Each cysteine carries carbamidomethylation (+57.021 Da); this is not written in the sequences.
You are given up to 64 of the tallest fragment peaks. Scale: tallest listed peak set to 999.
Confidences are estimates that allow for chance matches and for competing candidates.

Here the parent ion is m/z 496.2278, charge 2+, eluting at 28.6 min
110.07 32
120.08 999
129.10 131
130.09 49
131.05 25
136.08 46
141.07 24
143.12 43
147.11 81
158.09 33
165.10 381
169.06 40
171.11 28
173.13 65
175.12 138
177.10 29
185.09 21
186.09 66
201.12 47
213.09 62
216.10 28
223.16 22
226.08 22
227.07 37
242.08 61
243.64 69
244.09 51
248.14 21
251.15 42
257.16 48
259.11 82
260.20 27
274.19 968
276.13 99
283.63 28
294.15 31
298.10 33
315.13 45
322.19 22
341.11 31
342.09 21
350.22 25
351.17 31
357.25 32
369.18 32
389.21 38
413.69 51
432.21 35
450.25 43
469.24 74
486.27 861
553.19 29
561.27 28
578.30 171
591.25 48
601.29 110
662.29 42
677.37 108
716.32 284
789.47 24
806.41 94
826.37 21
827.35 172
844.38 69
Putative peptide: FQDDPDVR
Assignment confidence: 0.99
Modified residues: none
Mass error: +0.4 ppm
Taxon: Homo sapiens
Observed mass: 990.441 Da
Peaks accounted for:
110.07 32 n/a
120.08 999 F immonium
129.10 131 n/a
130.09 49 n/a
131.05 25 n/a
136.08 46 n/a
141.07 24 n/a
143.12 43 n/a
147.11 81 n/a
158.09 33 y1-NH3
165.10 381 n/a
169.06 40 n/a
171.11 28 n/a
173.13 65 n/a
175.12 138 y1
177.10 29 n/a
185.09 21 internal DP-CO
186.09 66 n/a
201.12 47 n/a
213.09 62 internal DP
216.10 28 internal QD-CO
223.16 22 n/a
226.08 22 n/a
227.07 37 n/a
242.08 61 n/a
243.64 69 y4++
244.09 51 internal QD
248.14 21 a2
251.15 42 n/a
257.16 48 y2-NH3
259.11 82 b2-NH3
260.20 27 n/a
274.19 968 y2
276.13 99 b2
283.63 28 n/a
294.15 31 n/a
298.10 33 n/a
315.13 45 n/a
322.19 22 n/a
341.11 31 n/a
342.09 21 n/a
350.22 25 n/a
351.17 31 n/a
357.25 32 n/a
369.18 32 n/a
389.21 38 y3
413.69 51 y7-H2O++
432.21 35 n/a
450.25 43 n/a
469.24 74 y4-NH3
486.27 861 y4
553.19 29 n/a
561.27 28 n/a
578.30 171 n/a
591.25 48 n/a
601.29 110 y5
662.29 42 n/a
677.37 108 n/a
716.32 284 y6
789.47 24 n/a
806.41 94 n/a
826.37 21 y7-H2O
827.35 172 y7-NH3
844.38 69 y7

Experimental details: Taxon: Homo sapiens. Conditions of this sample: clinical group: histologically normal; time: adult; material: platelets; extract: SDS-PAGE gel protein fractionation; method: gel fractionation, LTQ Orbitrap Elite; fraction: 08. Proteolysis was carried out with trypsin. Peptides were fragmented with HCD.